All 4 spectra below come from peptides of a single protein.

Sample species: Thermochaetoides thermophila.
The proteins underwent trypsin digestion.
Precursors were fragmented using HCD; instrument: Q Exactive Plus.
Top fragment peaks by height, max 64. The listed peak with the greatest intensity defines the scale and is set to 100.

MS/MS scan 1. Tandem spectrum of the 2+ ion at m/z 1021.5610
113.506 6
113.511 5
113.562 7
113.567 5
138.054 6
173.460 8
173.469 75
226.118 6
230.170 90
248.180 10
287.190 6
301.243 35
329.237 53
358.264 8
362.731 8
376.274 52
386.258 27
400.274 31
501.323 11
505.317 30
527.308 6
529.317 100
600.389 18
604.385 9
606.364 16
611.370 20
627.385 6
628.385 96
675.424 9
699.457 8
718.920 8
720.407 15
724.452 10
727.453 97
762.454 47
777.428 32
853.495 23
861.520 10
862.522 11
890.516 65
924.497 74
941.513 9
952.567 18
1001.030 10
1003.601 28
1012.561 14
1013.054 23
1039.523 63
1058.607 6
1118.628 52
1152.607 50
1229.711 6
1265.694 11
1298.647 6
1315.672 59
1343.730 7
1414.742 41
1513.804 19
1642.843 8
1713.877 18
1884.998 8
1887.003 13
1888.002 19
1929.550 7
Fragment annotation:
376.274	y1 +K[TMT6plex]
505.317	y2 +E
606.364	y3 +T
720.407	y4 +N
777.428	y5 +G
924.497	y6 +F
1039.523	y7 +D
1152.607	y8 +I
1315.672	y9 +Y
1414.742	y10 +V
1513.804	y11 +V
1642.843	y12 +E
1713.877	y13 +A
329.237	b1 +[TMT6plex]-V
400.274	b2 +A
529.317	b3 +E
628.385	b4 +V
727.453	b5 +V
890.516	b6 +Y
1003.601	b7 +I
1118.628	b8 +D
1265.694	b9 +F
358.264	y1-H2O
1298.647	y9-NH3
301.243	a1
501.323	a3
600.389	a4
699.457	a5
862.522	a6
1012.561	p-H2O 2+
1013.054	p-NH3 2+
230.170	whole tag
Putative peptide: [TMT6plex]-VAEVVYIDFGNTEK[TMT6plex]
Conf.: 99%
Close rivals: none found

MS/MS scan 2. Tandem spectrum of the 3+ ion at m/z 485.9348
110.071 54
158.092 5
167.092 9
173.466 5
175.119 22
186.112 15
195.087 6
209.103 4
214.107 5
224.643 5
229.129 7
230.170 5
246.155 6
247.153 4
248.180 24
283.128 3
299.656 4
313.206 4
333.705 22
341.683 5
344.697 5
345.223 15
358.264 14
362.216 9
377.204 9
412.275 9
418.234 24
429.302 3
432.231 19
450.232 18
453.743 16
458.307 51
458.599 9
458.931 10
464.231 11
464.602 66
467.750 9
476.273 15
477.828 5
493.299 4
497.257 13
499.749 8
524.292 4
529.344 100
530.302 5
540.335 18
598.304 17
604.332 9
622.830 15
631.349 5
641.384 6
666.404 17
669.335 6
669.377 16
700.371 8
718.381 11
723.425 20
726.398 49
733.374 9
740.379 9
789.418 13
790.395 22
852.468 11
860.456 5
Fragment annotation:
175.119	y1 +R
246.155	y2 +A
345.223	y3 +V
458.307	y4 +L
529.344	y5 +A
666.404	y6 +H
333.705	y6 2+
723.425	y7 +G
362.216	y7 2+
852.468	y8 +E
377.204	b1 +[TMT6plex]-M[Oxidation]
476.273	b2 +V
604.332	b3 +Q
733.374	b4 +E
790.395	b5 +G
464.231	b6 2+ +H
499.749	b7 2+ +A
158.092	y1-NH3
229.129	y2-NH3
412.275	b2-CH4SO
540.335	b3-CH4SO
669.377	b4-CH4SO
726.398	b5-CH4SO
464.602	p-CH4SO 3+
167.092	internal-GH-CO
195.087	internal-GH
209.103	internal-HA
110.071	imm(H)
230.170	whole tag
Putative peptide: [TMT6plex]-M[Oxidation]VQEGHALVAR
Conf.: 99%
Close rivals: none found

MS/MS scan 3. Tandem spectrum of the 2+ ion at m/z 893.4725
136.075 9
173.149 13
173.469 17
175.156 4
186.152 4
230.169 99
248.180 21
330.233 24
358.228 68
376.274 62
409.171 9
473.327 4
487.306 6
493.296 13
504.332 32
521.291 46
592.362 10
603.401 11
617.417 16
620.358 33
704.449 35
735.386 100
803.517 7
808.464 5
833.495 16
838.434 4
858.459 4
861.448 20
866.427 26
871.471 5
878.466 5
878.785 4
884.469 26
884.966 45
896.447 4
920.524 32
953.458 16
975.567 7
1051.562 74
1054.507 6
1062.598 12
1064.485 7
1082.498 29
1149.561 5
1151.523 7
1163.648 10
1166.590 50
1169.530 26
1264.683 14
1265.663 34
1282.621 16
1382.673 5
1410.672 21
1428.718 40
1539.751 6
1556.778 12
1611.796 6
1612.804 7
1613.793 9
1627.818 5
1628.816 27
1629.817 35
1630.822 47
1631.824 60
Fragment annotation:
376.274	y1 +K[TMT6plex]
504.332	y2 +Q
617.417	y3 +L
704.449	y4 +S
833.495	y5 +E
920.524	y6 +S
1051.562	y7 +M
1166.590	y8 +D
1265.663	y9 +V
1428.718	y10 +Y
358.228	b1 +[TMT6plex]-Q
521.291	b2 +Y
620.358	b3 +V
735.386	b4 +D
866.427	b5 +M
953.458	b6 +S
1082.498	b7 +E
1169.530	b8 +S
1282.621	b9 +L
1410.672	b10 +Q
487.306	y2-NH3
1149.561	y8-NH3
1064.485	b7-H2O
1151.523	b8-H2O
330.233	a1
493.296	a2
592.362	a3
838.434	a5
1054.507	a7
1382.673	a10
884.469	p-H2O 2+
884.966	p-NH3 2+
136.075	imm(Y)
230.169	whole tag
Putative peptide: [TMT6plex]-QYVDMSESLQK[TMT6plex]
Conf.: 99%
Close rivals: none found

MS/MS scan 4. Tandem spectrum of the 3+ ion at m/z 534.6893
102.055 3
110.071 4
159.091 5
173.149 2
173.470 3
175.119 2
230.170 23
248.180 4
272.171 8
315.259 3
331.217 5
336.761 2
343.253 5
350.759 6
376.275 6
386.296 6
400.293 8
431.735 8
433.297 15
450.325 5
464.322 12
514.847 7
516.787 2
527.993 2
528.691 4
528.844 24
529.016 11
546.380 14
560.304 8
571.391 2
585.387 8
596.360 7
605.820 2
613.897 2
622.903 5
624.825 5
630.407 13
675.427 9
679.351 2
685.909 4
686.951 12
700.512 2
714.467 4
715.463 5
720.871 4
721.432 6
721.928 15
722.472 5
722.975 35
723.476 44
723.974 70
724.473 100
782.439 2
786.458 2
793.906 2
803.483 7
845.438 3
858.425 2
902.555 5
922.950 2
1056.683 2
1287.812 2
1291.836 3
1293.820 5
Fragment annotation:
376.275	y1 +K[TMT6plex]
433.297	y2 +G
546.380	y3 +I
675.427	y4 +E
803.483	y5 +Q
902.555	y6 +V
630.407	y7 2+ +K[TMT6plex]
343.253	b1 +[TMT6plex]-I
700.512	b2 +K[TMT6plex]
350.759	b2 2+
400.293	b3 2+ +V
464.322	b4 2+ +Q
1056.683	b5 +E
528.844	b5 2+
585.387	b6 2+ +I
613.897	b7 2+ +G
786.458	y5-NH3
315.259	a1
528.691	p-H2O 3+
529.016	p-NH3 3+
102.055	imm(E)
230.170	whole tag
Putative peptide: [TMT6plex]-IK[TMT6plex]VQEIGK[TMT6plex]
Conf.: 99%
Close rivals: none found

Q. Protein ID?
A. Probable endonuclease LCL3 (CTHT_0013430, G0S1F7, Chaetomium thermophilum).

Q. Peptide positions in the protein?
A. QYVDMSESLQK (460-470), IKVQEIGK (662-669), VAEVVYIDFGNTEK (728-741), MVQEGHALVAR (834-844).

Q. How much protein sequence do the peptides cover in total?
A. 44 out of 885 residues (5%).